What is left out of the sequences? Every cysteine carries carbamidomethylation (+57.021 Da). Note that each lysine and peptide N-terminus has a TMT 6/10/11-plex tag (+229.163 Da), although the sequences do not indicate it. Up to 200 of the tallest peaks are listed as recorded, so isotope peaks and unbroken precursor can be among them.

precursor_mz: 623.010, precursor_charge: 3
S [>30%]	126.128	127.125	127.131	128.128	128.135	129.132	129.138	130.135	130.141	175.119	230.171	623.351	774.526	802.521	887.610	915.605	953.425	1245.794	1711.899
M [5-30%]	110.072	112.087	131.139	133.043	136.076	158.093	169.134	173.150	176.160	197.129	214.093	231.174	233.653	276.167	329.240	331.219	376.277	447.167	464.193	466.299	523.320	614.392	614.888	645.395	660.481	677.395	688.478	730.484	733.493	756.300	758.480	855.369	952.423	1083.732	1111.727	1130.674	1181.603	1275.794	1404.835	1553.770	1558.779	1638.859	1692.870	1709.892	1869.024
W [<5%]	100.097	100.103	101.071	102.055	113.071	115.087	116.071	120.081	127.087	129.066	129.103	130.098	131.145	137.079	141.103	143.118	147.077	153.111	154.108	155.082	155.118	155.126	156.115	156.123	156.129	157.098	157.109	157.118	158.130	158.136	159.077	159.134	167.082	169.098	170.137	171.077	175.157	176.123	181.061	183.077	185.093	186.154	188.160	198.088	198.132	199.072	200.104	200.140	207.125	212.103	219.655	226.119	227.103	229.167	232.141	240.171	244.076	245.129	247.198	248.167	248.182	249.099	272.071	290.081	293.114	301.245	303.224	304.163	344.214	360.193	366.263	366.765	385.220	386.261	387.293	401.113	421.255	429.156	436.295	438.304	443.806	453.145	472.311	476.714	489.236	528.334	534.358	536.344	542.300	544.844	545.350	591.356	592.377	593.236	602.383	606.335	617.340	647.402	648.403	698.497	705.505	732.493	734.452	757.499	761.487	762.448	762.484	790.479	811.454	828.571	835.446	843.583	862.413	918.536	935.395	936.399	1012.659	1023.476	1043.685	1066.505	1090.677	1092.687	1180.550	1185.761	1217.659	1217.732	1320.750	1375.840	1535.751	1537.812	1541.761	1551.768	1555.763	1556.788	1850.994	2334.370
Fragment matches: 102.055 = Imm-E; 112.087 = Imm-R-NH3; 126.128 = tag reporter; 127.125 = tag reporter; 127.131 = tag reporter; 128.128 = tag reporter; 128.135 = tag reporter; 129.132 = tag reporter; 129.138 = tag reporter; 130.135 = tag reporter; 130.141 = tag reporter; 131.139 = tag reporter; 131.145 = tag reporter; 133.043 = Imm-C(cam); 136.076 = Imm-Y; 137.079 = Imm-Y M+1; 157.109 = y1-H2O; 158.093 = y1-NH3; 175.119 = y1; 176.123 = y1 M+1; 230.171 = whole tag; 231.174 = whole tag M+1; 303.224 = a1; 304.163 = y2; 331.219 = b1; 360.193 = internal-PVY; 447.167 = y3-NH3; 453.145 = internal-YEC; 464.193 = y3; 476.714 = y7^2+; 489.236 = internal-PVYE; 593.236 = y4; 617.340 = p-NH3^3+; 660.481 = a2; 688.478 = b2; 756.300 = y5; 774.526 = a3; 802.521 = b3; 855.369 = y6; 887.610 = a4; 915.605 = b4; 935.395 = y7-NH3; 952.423 = y7; 1012.659 = b5; 1083.732 = a6; 1111.727 = b6
Peptide call: TKNIPVYECER
Certainty: confident
Formula: C76[13C]8H137N19[15N]2O24S
Calculated monoisotopic mass: 1866.0075 Da
Bond coverage: 10 of 10
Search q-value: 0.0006
Observed mass: 1866.008 Da

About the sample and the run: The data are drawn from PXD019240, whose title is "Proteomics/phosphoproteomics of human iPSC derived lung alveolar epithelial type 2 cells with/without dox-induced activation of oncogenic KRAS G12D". This sample is of Homo sapiens origin. Conditions of this sample: strain: iPSC line with NKX2-1 GFP and SFTPC tdTomato reporters; material: iPSC-derived alveolar epithelial type 2 cells; genotype: doxycycline-inducible KRAS G12D in AAVS1; extract: whole proteome; tmt mix: doxycycline vs vehicle. Digested with trypsin. The peptides were measured on Q Exactive HF-X. Note that fragments of known charge are reported as if singly charged.